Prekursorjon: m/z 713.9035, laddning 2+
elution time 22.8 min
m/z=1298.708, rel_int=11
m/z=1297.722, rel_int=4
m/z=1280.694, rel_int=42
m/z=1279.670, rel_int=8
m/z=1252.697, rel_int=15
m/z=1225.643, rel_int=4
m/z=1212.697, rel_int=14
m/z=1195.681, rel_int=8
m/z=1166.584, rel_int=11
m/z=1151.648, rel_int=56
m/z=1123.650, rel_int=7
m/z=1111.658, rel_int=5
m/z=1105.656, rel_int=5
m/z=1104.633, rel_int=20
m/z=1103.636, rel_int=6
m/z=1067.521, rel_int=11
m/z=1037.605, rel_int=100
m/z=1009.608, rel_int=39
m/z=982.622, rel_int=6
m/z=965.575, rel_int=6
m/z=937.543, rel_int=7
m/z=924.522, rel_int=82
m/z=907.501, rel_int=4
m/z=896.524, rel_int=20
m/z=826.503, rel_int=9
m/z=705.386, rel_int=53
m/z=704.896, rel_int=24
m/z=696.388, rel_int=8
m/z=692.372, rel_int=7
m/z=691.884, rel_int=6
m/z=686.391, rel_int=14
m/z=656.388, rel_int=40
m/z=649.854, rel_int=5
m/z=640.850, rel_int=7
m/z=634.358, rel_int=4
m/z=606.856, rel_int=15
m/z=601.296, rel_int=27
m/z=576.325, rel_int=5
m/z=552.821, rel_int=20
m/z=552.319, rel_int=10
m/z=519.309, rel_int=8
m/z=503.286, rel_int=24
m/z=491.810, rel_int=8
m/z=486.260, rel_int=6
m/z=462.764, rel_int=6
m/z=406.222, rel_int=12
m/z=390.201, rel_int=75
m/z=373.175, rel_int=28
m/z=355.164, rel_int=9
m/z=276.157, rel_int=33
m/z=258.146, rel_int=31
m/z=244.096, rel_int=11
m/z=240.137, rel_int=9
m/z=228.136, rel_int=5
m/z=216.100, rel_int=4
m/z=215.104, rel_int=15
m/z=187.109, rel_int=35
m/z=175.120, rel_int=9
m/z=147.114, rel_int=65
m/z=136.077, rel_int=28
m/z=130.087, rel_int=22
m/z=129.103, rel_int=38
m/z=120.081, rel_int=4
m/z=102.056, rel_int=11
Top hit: DVTERLPLINEK, probability 0.99
Modifications: none
Chemical formula: C62H107N17O21
Precursor error: +6.8 ppm
Intensity explained: 82%
Cleavages seen: 10 of 11
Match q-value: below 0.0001
Protein match: Sporulation transcriptional regulator SpoIIID (DEACI_0347, A0A8S0X326)
Residues: 40-51
Assignments:
147.114 → y1
276.157 → y2
390.201 → y3
503.286 → y4
826.503 → y7
982.622 → y8
491.810 → y8²⁺
1111.658 → y9
1212.697 → y10
606.856 → y10²⁺
656.388 → y11²⁺
215.104 → b2
601.296 → b5
406.222 → b7²⁺
924.522 → b8
462.764 → b8²⁺
1037.605 → b9
519.309 → b9²⁺
1151.648 → b10
576.325 → b10²⁺
1280.694 → b11
640.850 → b11²⁺
129.103 → y1-H2O
130.087 → y1-NH3
258.146 → y2-H2O
373.175 → y3-NH3
486.260 → y4-NH3
965.575 → y8-NH3
1195.681 → y10-NH3
907.501 → b8-NH3
187.109 → a2
896.524 → a8
1009.608 → a9
1123.650 → a10
1252.697 → a11
704.896 → prec-H2O²⁺
705.386 → prec-NH3²⁺
216.100 → int(NE-CO)
228.136 → int(IN)
244.096 → int(NE)
102.056 → imm(E)

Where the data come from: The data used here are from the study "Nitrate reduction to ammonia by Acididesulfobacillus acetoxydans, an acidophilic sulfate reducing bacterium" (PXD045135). The sample analysed here came from Acididesulfobacillus acetoxydans. Experimental condition: strain: DSM 29876; material: cells; medium: anoxic basal medium with glycerol and yeast extract; time: mid-exponential phase; treatment: nitrate as electron acceptor (20 mM nitrate). Peptides were produced with trypsin as the protease. The measurements used Orbitrap Exploris 480 as the mass spectrometer and HCD for fragmentation.